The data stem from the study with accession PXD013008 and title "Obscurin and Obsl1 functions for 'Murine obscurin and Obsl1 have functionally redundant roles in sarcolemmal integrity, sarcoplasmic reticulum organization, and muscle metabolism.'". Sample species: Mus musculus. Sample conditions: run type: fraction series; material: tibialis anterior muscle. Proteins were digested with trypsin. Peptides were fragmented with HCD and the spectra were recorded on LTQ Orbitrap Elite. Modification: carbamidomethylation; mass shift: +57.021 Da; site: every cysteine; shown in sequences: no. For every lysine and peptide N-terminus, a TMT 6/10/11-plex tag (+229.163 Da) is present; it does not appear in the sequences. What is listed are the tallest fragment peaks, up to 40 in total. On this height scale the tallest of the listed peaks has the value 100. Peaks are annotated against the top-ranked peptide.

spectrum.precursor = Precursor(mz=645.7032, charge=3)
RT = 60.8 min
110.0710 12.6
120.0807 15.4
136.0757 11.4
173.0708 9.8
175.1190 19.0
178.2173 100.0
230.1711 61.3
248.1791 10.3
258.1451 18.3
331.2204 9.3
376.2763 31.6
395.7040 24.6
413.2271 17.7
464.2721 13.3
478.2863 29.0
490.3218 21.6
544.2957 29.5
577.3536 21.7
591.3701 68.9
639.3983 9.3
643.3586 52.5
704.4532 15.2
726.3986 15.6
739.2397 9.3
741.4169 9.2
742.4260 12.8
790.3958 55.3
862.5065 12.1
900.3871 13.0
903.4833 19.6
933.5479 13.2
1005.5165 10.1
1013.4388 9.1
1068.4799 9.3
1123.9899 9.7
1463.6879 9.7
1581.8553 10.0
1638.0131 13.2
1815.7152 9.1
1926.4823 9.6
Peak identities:
mz,ion
230.1711,tag ion
376.2763,y1
490.3218,y2
544.2957,b3
591.3701,y3
643.3586,b4
704.4532,y4
726.3986,b5-CH4SO
790.3958,b5
862.5065,y6
903.4833,b6
933.5479,y7
Matches:
* QADVM[+15.9949]IVAGTLTNK (very strong)
Mods: oxidation on M5; Monoisotopic mass: 1934.0912 Da; Backbone bonds with an ion: 10 of 13